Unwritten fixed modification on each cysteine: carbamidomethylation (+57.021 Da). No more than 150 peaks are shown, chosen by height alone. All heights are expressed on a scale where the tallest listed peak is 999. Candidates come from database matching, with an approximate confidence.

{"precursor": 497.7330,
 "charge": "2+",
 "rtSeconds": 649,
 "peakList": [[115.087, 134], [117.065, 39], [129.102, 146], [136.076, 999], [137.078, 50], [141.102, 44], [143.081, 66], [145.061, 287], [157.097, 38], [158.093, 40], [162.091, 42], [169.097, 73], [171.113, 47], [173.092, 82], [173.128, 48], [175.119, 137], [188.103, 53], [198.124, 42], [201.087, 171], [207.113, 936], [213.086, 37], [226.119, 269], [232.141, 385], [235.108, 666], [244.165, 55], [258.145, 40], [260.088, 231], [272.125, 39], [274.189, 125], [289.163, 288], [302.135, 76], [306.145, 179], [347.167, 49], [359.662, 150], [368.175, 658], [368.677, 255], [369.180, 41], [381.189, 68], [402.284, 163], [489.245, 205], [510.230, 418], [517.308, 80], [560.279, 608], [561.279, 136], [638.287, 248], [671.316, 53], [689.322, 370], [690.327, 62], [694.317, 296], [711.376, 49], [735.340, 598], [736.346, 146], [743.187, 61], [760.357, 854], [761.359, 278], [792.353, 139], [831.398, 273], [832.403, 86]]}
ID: YAAEAAENR (0.99)
Modified residues: none | Molecular formula: C41H63N13O16 | Calculated monoisotopic mass: 993.4516 Da | Error: -0.1 ppm | Backbone bonds with an ion: 7 of 8 | Measured neutral mass: 993.451 Da | Residues whose order the peaks leave open: A6-E7
Marked peaks: Imm-Y = 136.076; a(2) = 207.113; y(7) = 760.357; b(2) = 235.108; y(5) = 560.279; y(6) = 689.322; y(2) = 289.163; y(7) M+1 = 761.359; y(8) = 831.398; y(4) = 489.245; b(3) = 306.145; int. AE = 201.087; y(1) = 175.119; y(5) M+1 = 561.279; int. AA-CO = 115.087; y(8) M+1 = 832.403; int. AE-CO = 173.092; int. AA = 143.081; y(6) M+1 = 690.327; y(6)-H2O = 671.316; Imm-Y M+1 = 137.078; y(1)-NH3 = 158.093; int. AAE = 272.125
Probably co-isolated: SGDPQYDGR/2 at m/z 497.71, with b(2) = 145.061; y(2) = 232.141; b(3) = 260.088; y(3) = 347.167; y(4) = 510.230; y(5) = 638.287; y(6) = 735.340

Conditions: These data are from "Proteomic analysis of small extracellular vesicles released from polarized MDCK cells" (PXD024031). The sample was obtained from Canis lupus familiaris. Sample details: strain: MDCK; material: small extracellular vesicles (100,000 g pellet) from conditioned medium; medium: culture medium without fetal bovine serum. Cleavage enzyme: trypsin. Instrument | Q Exactive.